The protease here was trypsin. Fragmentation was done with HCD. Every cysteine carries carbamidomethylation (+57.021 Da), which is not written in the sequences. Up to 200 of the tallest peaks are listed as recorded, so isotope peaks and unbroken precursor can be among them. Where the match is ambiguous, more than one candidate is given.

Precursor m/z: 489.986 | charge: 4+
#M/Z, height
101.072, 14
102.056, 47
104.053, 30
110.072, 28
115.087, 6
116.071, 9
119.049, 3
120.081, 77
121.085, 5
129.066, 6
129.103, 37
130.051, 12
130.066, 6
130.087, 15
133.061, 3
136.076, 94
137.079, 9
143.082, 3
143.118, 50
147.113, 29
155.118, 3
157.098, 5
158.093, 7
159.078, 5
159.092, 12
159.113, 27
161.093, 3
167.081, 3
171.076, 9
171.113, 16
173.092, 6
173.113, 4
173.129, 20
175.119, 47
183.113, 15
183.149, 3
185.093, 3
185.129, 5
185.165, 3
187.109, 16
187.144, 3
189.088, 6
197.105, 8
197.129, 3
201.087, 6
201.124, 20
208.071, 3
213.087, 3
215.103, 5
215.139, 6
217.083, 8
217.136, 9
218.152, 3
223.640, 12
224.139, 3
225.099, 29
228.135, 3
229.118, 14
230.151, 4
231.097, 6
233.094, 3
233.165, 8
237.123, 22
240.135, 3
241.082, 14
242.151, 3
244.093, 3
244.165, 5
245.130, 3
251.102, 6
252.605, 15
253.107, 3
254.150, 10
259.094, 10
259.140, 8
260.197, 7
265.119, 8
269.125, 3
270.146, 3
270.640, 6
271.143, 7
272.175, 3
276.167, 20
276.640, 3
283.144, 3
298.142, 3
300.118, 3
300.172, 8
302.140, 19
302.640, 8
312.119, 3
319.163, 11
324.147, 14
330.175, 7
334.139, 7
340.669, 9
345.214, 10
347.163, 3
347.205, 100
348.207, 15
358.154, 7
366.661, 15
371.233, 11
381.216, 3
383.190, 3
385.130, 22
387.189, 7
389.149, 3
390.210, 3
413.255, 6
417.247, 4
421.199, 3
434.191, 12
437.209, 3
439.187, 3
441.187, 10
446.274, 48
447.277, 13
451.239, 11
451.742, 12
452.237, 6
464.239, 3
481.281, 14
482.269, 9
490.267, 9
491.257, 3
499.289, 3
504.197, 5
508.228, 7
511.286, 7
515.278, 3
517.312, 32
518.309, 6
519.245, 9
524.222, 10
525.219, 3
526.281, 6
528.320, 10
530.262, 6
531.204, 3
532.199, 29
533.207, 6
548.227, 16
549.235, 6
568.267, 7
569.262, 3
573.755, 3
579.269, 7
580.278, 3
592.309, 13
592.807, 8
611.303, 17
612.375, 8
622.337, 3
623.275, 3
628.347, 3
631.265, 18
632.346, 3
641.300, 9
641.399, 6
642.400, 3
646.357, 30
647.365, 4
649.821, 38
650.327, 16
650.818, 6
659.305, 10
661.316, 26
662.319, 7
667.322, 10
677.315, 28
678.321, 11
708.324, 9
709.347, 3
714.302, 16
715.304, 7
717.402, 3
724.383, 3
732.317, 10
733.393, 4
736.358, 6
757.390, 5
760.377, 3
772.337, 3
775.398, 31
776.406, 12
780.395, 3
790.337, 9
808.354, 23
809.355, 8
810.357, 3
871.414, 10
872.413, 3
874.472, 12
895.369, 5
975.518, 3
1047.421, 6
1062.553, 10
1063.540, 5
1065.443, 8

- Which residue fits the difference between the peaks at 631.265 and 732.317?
  The gap equals 101.052 and corresponds to threonine (T), which has a residue mass of 101.048.

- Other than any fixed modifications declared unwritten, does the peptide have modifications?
  No, there is none to report.

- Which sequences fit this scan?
  1. SHCFVTYSTVEEAVATR (99%)

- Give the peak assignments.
  y3 (347.205); immonium Y (136.076); immonium F (120.081); internal AV-CO (143.118); y4 (446.274); immonium E (102.056); y1 (175.119); y5 (517.312); y7 (775.398); y6 (646.357); b4 (532.199); b2 (225.099); immonium H (110.072); b3 (385.130); internal TY-CO (237.123); internal VT (201.124); internal VT-CO (173.129); y2 (276.167); b5 (631.265); b6-H2O (714.302); internal AV (171.113); b6++ (366.661); y3 13C (348.207); internal VT-H2O (183.113); internal EE-H2O (241.082); internal VE (229.118); y4 13C (447.277); y7 13C (776.406); y4++ (223.640); y8 (874.472); y10 (1062.553); internal EE (259.094); b6 (732.317); immonium Y 13C (137.079); internal ST-H2O (171.076); internal TY (265.119); y2-NH3 (259.140); a2 (197.105); b9-H2O (1065.443); y3-NH3 (330.175); y1-NH3 (158.093); b6-H2O 13C (715.304); internal CFVT (508.228); internal AT (173.092); internal YS (251.102); internal ST (189.088); b4 13C (533.207); internal EA (201.087); internal EE-CO (231.097); y7-H2O (757.390); immonium F 13C (121.085); y6 13C (647.365); y9 (975.518); b7-H2O++ (439.187); internal ST-CO (161.093); internal YS-H2O (233.094); y6-H2O (628.347); y4++ 13C (224.139); internal AVA (242.151)

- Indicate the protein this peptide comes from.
  Apoptotic chromatin condensation inducer in the nucleus (ACIN1, Q9UKV3), residues 1050 to 1066.

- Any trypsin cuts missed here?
  Zero missed sites.